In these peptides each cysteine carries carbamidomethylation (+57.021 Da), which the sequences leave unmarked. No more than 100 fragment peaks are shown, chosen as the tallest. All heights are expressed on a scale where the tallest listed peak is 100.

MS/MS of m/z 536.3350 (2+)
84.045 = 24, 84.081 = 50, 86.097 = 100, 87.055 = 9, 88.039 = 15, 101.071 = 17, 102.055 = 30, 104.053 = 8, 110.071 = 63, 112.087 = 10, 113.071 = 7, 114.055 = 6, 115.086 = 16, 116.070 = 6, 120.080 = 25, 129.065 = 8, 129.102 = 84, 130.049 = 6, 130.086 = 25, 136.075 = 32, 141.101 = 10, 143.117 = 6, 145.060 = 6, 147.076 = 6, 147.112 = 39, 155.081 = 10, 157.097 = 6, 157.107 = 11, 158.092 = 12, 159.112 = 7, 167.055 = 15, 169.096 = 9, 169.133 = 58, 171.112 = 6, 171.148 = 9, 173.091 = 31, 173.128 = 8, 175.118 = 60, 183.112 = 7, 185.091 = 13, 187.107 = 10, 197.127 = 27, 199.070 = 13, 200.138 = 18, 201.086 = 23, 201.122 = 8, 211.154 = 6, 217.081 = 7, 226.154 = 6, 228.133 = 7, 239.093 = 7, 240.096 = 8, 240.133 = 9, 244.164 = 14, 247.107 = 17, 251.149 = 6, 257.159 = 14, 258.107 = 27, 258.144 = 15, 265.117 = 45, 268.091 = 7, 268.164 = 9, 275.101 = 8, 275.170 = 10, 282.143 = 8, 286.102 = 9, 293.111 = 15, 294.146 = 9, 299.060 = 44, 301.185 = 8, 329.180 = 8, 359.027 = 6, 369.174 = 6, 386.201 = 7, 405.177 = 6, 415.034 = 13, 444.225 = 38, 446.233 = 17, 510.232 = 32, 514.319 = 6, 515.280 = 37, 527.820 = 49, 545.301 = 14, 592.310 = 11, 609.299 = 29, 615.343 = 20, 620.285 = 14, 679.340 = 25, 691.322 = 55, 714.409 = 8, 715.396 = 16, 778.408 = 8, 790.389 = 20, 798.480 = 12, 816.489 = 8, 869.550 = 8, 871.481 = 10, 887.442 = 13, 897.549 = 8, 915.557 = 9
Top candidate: RVVSTIAAVR
Posterior probability: 90%
Mods: none
Formula: C46H86N16O13
Precursor mass error: -0.5 ppm
Protein: Conserved oligomeric Golgi complex subunit 7 (COG7, A0A671WGS4)
Measured neutral mass: 1070.655 Da
Order not shown by the fragments: V3-A8
Annotated peaks: L/I immonium at 86.097; R-NH3 immonium at 112.087; y1-H2O at 157.107; y1-NH3 at 158.092; y1 at 175.118; y2-NH3 at 257.159; parent-NH3²⁺ at 527.820; b8 at 798.480; y8 at 816.489; a9 at 869.550; b9 at 897.549; y9 at 915.557

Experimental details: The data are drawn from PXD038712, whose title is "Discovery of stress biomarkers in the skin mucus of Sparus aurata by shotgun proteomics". The sample was obtained from Sparus aurata. Experimental condition: material: skin mucus; treatment: hypoxia. The proteins underwent trypsin digestion. Analysis was carried out on Q Exactive.